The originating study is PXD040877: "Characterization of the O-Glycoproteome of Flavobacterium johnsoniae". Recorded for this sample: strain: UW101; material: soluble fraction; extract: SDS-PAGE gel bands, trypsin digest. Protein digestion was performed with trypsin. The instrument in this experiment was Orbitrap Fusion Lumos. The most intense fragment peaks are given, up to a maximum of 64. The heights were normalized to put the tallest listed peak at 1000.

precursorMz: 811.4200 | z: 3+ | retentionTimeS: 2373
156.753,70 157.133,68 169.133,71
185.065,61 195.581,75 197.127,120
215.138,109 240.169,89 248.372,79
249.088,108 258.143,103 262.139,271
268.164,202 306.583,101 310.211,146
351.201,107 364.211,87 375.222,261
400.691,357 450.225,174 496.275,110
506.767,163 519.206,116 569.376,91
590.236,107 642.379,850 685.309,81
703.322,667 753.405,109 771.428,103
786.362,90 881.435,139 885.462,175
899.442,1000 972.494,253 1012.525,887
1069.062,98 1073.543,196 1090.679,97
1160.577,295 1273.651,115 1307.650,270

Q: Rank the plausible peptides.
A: GSDKSDIPVIIFSTSNEPGIIDK [99%]

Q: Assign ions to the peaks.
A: 169.133 int PV-CO | 197.127 int PV | 262.139 y2 | 268.164 int PGI | 310.211 int IPV | 375.222 y3 | 400.691 b8^2 | 450.225 b9^2 | 496.275 int PGIID | 506.767 b10^2 | 590.236 b6 | 642.379 y6 | 685.309 b7-H2O | 703.322 b7 | 753.405 y7-H2O | 771.428 y7 | 881.435 b9-H2O | 885.462 y8 | 899.442 b9 | 972.494 y9 | 1012.525 b10 | 1073.543 y10 | 1160.577 y11 | 1307.650 y12

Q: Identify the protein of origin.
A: Response regulator receiver protein (Fjoh_3361, A5FEJ7), residues 101 to 123.

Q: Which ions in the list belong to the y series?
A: y2, y3, y6, y7, y8, y9, y10, y11 and y12.